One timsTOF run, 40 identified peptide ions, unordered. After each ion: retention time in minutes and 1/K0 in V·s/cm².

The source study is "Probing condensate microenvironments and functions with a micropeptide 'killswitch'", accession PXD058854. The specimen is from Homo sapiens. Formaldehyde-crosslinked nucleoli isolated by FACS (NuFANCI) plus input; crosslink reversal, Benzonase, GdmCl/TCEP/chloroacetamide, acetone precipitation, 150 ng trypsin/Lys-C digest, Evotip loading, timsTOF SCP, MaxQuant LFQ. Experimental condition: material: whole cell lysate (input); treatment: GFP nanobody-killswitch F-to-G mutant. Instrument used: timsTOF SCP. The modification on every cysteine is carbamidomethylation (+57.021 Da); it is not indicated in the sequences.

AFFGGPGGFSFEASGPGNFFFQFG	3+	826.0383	64.3	0.944
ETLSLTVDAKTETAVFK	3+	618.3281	39.2	0.918
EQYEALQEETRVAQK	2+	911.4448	23.0	1.133
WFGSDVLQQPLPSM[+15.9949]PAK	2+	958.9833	44.6	1.140
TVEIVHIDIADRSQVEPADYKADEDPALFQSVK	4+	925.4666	43.1	1.117
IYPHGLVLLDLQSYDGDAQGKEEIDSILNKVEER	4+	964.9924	56.4	1.128
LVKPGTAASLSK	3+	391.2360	16.7	0.761
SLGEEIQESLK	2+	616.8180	35.1	0.944
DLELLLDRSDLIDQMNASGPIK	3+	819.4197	54.8	1.027
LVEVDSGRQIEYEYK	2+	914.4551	27.9	1.192
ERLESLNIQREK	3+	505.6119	19.3	0.771
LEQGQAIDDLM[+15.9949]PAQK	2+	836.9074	35.6	1.068
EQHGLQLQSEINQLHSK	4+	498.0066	30.0	0.791
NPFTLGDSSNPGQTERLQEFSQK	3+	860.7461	36.1	0.979
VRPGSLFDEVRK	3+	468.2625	26.6	0.782
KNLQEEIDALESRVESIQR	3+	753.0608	47.5	0.987
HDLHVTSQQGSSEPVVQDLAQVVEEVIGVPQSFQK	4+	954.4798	63.7	0.946
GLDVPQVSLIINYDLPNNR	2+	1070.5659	55.4	1.222
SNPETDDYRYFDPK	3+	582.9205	27.2	0.849
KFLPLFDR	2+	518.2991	39.1	0.855
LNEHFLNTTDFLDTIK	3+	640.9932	48.2	0.882
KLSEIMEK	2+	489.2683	17.1	0.848
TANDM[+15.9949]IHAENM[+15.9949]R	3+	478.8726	19.3	0.797
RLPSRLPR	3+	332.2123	14.7	0.704
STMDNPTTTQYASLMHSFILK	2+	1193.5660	50.2	1.310
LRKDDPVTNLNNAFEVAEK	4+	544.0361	35.6	0.855
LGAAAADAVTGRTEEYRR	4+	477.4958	21.0	0.777
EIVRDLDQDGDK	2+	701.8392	17.8	0.982
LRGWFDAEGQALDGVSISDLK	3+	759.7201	49.2	1.010
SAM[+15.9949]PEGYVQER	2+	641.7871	21.2	0.931
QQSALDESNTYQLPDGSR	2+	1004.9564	28.5	1.149
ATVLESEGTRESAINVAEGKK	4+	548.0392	24.8	0.836
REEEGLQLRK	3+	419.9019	13.7	0.726
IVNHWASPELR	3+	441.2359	26.6	0.762
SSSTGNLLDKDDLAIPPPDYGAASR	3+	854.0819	40.1	0.967
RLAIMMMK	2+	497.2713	31.6	0.855
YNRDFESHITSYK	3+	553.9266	20.9	0.838
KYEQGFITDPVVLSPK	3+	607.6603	39.4	0.871
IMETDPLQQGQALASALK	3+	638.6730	47.1	0.915
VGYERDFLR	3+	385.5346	25.5	0.704